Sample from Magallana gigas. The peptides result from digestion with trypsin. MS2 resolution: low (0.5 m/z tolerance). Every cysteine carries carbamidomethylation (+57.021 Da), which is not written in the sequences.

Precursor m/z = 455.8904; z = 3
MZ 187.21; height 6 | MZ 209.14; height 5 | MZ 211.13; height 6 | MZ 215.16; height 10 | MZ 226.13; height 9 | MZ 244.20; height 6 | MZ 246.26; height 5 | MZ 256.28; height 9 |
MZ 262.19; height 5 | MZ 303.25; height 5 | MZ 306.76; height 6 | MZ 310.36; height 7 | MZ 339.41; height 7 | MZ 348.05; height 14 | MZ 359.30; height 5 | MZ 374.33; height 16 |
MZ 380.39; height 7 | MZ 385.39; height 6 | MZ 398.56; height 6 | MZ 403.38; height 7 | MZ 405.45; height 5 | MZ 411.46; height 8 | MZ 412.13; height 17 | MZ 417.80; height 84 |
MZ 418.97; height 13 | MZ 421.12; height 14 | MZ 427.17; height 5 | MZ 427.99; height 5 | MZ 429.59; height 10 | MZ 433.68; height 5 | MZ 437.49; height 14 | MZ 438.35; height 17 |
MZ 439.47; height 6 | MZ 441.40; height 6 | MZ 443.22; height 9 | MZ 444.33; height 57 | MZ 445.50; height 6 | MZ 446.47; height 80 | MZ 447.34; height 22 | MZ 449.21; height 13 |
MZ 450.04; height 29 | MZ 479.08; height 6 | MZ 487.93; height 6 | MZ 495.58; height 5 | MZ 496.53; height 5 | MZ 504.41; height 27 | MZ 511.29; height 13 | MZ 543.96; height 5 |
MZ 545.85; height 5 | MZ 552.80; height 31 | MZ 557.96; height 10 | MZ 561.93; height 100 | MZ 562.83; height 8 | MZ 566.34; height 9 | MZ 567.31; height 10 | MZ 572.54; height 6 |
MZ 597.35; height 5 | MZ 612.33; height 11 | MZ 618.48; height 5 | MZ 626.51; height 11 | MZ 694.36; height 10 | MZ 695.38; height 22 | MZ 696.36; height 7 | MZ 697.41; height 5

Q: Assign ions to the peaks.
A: 561.93: y9^2; 417.80: y10^3; 552.80: y9-18^2; 450.04: precursor-18^3; 504.41: y8^2; 374.33: y3; 511.29: y4; 612.33: y5; 256.28: y4^2; 443.22: b4-17; 226.13: b2-18; 380.39: y6^2; 306.76: y5^2; 244.20: b2; 359.30: b3; 303.25: y2

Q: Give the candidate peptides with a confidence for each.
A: DKDTFFTHAQR, probability 0.99

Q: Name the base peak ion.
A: At m/z 561.93 the ion is y9^2, which denotes the last 9 residues (DTFFTHAQR), charge 2+.

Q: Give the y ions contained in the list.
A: y2, y3, y4, y5, y6, y8, y9 and y10.

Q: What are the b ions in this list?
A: b2 and b3.